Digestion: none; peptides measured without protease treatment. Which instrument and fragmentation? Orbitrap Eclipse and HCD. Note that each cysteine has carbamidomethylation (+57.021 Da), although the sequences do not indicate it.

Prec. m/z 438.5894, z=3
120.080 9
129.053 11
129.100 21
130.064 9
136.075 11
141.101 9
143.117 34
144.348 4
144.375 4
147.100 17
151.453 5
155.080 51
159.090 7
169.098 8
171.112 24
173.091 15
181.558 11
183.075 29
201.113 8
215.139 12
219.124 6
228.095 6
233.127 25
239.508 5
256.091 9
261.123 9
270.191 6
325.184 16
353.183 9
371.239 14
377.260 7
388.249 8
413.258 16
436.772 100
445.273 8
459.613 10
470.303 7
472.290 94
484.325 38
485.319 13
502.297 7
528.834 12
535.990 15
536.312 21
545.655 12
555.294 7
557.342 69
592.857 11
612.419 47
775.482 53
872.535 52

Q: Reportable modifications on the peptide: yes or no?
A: No reportable modification.

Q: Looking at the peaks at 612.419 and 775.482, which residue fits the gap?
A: It works out to 163.063, which fits tyrosine (Y) (residue mass 163.063).

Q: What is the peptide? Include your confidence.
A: EAGLAPYKLRPV (99%)

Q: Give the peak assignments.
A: 215.139 = y2, 371.239 = y3, 484.325 = y4, 612.419 = y5, 775.482 = y6, 388.249 = y6(2+), 872.535 = y7, 436.772 = y7(2+), 472.290 = y8(2+), 528.834 = y9(2+), 557.342 = y10(2+), 592.857 = y11(2+), 183.075 = b2-H2O, 353.183 = b4-H2O, 173.091 = a2, 141.101 = int(AP-CO), 143.117 = int(GL-CO), 169.098 = int(AP), 171.112 = int(GL), 233.127 = int(PY-CO), 261.123 = int(PY), 270.191 = int(LR), 136.075 = Y immonium

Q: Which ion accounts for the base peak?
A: The signal at m/z 436.772 is annotated y7(2+): the last 7 residues (PYKLRPV), charge 2+.